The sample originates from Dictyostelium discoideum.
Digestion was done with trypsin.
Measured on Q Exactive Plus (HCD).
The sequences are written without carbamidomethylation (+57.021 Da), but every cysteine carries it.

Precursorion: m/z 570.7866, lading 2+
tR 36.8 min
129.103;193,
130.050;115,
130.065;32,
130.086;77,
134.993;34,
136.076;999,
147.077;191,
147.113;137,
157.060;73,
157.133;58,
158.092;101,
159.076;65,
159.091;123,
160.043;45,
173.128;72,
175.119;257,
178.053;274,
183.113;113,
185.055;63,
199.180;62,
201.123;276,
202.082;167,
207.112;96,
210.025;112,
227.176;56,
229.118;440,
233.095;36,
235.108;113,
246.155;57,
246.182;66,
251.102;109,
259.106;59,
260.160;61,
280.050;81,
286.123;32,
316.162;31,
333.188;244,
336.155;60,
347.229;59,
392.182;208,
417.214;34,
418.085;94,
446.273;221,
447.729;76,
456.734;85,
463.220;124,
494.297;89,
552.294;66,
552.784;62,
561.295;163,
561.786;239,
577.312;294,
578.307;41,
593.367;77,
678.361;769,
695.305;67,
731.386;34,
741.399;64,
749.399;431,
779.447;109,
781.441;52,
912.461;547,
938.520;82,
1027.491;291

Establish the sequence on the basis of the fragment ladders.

Precursor: m/z 570.7866; charge: 2+; neutral mass: 1139.559 Da.

y-ion series, C-terminus onward, starting at 19.018 (water plus a proton):
y1 175.119: +156.101 = R
y2 246.155: +71.036 = A
y3 333.188: +87.033 = S
y4 446.273: +113.085 = L/I
y5 577.312: +131.039 = M
y6 678.361: +101.049 = T
y7 749.399: +71.038 = A
y8 912.461: +163.062 = Y
y9 1027.491: +115.030 = D
From the end of the y ladder to the whole peptide (MH+): 113.07 = L/I

For the b series, read from the N-terminus and start from a proton (1.007):
b2 229.118: +228.111 = a gap, perhaps D + L/I, or E + V, or M + P
b3 392.182: +163.064 = Y
b4 463.220: +71.038 = A
b6 695.305: +232.085 = a gap, perhaps M + T

The match is the peptide IDYATMLSAR. Its calculated mass is 1139.564 Da. The steps do not tell L from I, so the letters chosen there are not shown by the ladders.

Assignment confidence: probable
Fragment assignments:
  175.119 y1
  246.155 y2
  333.188 y3
  446.273 y4
  577.312 y5
  678.361 y6
  749.399 y7
  912.461 y8
  456.734 y8^2
  1027.491 y9
  229.118 b2
  392.182 b3
  463.220 b4
  695.305 b6
  158.092 y1-NH3
  316.162 y3-NH3
  731.386 y7-H2O
  447.729 y8-H2O^2
  201.123 a2
  561.786 parent-H2O^2
  159.076 int(SA)
  207.112 int(YA-CO)
  233.095 int(TM)
  235.108 int(YA)
  336.155 int(YAT)
  417.214 int(ATML)
  136.076 imm(Y)